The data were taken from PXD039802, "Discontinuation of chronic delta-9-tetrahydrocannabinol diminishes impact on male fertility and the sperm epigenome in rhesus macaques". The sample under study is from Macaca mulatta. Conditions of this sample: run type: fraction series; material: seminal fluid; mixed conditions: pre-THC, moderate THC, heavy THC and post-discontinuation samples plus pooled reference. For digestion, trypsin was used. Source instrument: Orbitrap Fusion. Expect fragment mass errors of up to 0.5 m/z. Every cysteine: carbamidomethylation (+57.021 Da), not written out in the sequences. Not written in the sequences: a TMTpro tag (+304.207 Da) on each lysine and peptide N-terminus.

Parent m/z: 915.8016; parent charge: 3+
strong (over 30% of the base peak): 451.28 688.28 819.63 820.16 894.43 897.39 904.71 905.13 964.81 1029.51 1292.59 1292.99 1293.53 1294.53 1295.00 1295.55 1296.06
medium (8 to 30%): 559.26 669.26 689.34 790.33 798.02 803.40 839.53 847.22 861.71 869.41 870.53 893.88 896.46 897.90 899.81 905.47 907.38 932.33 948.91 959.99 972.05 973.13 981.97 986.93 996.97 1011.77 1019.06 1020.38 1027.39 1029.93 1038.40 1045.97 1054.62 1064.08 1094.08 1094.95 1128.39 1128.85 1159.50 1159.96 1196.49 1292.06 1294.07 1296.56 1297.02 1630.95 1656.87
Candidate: WMMGVEELTKEDEMPVGR (prob. 90%)
Modifications: only the fixed ones
Chemical formula: C107[13C]14H195N25[15N]4O36S3
Intensity explained: 18%
Peak identities:
y5 559.26
y6 688.28
y6 iso1 689.34
y11^2 790.33
y7 803.40
b10^2 907.38
y8 932.33
b11^2 972.05
y15^2 996.97
b12^2 1029.51
b6 1038.40
b13^2 1094.08
y17^2 1128.39
b14^2 1159.96